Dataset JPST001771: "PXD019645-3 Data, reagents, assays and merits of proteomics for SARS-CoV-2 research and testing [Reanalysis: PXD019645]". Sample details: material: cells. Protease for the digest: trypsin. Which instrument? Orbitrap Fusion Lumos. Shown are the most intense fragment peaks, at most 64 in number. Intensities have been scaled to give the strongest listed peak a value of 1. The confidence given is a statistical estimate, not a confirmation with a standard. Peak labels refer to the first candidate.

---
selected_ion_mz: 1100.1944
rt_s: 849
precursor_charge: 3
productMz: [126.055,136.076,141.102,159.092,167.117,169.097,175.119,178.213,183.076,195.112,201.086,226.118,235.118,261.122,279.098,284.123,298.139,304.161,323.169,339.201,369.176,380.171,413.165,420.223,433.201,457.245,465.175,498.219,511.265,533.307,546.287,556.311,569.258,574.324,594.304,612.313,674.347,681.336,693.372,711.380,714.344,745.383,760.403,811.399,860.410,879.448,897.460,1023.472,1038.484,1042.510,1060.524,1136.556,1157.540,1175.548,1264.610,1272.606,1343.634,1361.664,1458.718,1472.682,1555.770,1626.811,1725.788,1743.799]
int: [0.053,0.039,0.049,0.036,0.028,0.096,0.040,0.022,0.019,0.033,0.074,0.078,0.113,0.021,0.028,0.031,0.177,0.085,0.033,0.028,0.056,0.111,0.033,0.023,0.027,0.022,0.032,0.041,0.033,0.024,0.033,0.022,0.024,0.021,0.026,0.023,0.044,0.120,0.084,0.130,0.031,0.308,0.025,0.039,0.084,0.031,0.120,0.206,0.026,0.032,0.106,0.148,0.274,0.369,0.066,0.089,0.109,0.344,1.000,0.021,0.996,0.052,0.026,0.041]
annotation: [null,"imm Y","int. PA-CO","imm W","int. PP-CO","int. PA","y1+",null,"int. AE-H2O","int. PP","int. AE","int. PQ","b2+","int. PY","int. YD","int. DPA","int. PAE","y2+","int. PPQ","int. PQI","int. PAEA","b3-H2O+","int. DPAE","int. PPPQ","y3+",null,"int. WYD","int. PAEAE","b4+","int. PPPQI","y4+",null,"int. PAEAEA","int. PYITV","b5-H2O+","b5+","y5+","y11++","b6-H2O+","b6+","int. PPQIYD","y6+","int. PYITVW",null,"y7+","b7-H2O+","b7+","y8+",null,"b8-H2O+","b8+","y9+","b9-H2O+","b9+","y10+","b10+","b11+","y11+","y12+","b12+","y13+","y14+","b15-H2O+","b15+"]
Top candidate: HPYITVWYDPAEAEAPPPQIYDAQLEER (secure)
Calculated mass: 3297.5619 Da
Stretches of unproven order: H1-P2, Y3-I4, A13-E14